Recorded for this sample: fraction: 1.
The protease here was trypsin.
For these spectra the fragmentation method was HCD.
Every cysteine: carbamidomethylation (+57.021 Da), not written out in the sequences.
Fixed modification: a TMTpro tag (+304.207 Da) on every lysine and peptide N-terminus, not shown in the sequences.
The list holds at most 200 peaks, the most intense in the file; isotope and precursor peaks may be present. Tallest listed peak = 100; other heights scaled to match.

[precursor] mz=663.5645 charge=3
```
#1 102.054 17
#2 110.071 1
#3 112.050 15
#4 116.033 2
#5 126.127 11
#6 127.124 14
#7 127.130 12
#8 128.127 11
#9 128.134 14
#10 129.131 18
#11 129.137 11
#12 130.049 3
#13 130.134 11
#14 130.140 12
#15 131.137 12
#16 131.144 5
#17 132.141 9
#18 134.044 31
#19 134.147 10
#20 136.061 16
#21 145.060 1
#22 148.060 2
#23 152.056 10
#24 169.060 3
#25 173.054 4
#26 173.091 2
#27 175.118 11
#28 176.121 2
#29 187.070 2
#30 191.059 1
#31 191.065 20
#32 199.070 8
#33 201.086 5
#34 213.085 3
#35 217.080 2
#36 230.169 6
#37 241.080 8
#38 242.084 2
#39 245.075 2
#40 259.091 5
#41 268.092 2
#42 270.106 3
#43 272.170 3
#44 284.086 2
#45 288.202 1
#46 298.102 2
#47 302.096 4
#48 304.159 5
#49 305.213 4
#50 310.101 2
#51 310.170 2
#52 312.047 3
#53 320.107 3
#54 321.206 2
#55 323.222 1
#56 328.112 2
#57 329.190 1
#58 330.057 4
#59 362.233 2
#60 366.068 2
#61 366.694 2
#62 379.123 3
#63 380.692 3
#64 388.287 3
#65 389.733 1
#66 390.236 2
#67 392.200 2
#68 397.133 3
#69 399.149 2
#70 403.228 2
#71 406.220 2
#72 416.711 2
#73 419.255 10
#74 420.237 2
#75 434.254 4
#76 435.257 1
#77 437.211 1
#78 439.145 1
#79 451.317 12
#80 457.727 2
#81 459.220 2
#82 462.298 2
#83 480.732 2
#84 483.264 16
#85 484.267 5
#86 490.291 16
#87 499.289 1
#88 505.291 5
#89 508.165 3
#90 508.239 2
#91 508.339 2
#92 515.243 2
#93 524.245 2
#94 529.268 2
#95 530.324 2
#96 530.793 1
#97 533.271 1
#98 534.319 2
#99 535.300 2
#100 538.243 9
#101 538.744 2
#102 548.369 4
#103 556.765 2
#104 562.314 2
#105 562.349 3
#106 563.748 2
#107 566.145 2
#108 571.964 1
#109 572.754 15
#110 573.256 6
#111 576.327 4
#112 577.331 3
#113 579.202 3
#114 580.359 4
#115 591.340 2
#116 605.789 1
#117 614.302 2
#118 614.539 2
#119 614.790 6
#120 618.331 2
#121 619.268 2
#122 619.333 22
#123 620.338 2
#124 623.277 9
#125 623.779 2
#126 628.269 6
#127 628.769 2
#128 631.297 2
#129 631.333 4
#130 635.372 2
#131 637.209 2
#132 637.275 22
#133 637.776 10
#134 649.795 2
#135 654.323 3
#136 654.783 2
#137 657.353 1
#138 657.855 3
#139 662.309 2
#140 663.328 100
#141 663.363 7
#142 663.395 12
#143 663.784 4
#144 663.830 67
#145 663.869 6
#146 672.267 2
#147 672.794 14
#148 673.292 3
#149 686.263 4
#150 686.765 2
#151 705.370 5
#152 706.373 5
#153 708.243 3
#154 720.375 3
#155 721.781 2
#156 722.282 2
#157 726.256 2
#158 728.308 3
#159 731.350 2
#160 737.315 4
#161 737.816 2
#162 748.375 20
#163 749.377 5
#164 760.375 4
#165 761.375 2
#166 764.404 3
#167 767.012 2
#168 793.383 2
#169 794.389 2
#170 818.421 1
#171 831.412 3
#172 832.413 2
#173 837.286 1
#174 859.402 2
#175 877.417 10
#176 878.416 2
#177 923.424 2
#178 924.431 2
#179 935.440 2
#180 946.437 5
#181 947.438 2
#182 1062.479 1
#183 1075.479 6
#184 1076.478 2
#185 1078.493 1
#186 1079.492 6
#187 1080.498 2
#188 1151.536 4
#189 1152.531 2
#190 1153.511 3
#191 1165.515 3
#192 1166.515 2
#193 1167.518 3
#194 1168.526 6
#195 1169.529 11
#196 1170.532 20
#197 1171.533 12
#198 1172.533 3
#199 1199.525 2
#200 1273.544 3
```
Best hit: NAEEES(+79.97)ES(+79.97)EAEEGD
Reliability: 0.99
Calculated monoisotopic mass: 1987.6781 Da
Error: -3.3 ppm
Explained intensity: 29%
Measured neutral mass: 1987.672 Da
Assignments: immonium E = 102.054; y1-H2O = 116.033; reporter ion = 126.127; reporter ion = 127.124; reporter ion = 127.130; reporter ion = 128.127; reporter ion = 128.134; reporter ion = 129.131; reporter ion = 129.137; reporter ion = 130.134; reporter ion = 130.140; reporter ion = 131.137; reporter ion = 131.144; reporter ion = 132.141; reporter ion = 134.147; y2-H2O = 173.054; y2 = 191.065; y3-H2O = 302.096; cleaved tag = 305.213; y3 = 320.107; b1 = 419.255; a2 = 462.298; b2 = 490.291; a3 = 591.340; b3 = 619.333; b3+i = 620.338; a4 = 720.375; b4-NH3 = 731.350; b4 = 748.375; b4+i = 749.377; b5-H2O = 859.402; b5 = 877.417; b5+i = 878.416; b6-H3PO4 = 946.437; b6-H3PO4+i = 947.438; b7-H3PO4 = 1075.479; b7-H3PO4+i = 1076.478